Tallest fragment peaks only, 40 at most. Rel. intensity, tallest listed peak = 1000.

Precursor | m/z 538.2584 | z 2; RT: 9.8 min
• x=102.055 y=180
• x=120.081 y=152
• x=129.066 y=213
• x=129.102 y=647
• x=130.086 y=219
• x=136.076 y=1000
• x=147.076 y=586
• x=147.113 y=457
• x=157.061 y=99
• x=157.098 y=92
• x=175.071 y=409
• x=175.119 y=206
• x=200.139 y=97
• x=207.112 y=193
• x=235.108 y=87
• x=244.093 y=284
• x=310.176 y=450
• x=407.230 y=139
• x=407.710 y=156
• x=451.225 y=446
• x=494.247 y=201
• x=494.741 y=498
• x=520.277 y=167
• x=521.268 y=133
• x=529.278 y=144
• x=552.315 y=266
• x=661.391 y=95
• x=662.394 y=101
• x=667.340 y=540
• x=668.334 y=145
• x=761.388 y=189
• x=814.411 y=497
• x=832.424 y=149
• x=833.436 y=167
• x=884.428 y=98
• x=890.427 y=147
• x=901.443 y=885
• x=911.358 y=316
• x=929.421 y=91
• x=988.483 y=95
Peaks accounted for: 136.076: Imm-Y, 901.443: y7, 129.102: y1-H2O, 147.076: a2, 667.340: y5, 494.741: y8++, 814.411: y6, 147.113: y1, 310.176: y2, 451.225: y7++, 175.071: b2, 244.093: b3-H2O, 552.315: y4, 130.086: y1-NH3, 207.112: int SF-CO, 407.710: y6++, 120.081: Imm-F, 157.061: b2-H2O, 988.483: y8, 235.108: int SF
Match: SSSFDNKYK (confidence 0.99)
Modified residues: none | Elemental formula: C47H70N12O17 | Theoretical neutral mass: 1074.4982 Da | Mass error: +3.8 ppm | Share of listed intensity explained: 72% | Bond coverage: 7 of 8 | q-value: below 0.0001 | Stretches of unproven order: N6-K7

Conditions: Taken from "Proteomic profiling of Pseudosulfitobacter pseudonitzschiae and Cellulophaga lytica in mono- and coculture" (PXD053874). The study's record names Cellulophaga lytica and Pseudosulfitobacter pseudonitzschiae. Recorded for this sample: material: cells from agar colonies; medium: RMAR agar (1.2% agar). The enzyme used for digestion was trypsin. Fragmentation was carried out by HCD, with Orbitrap Exploris 480 as the instrument.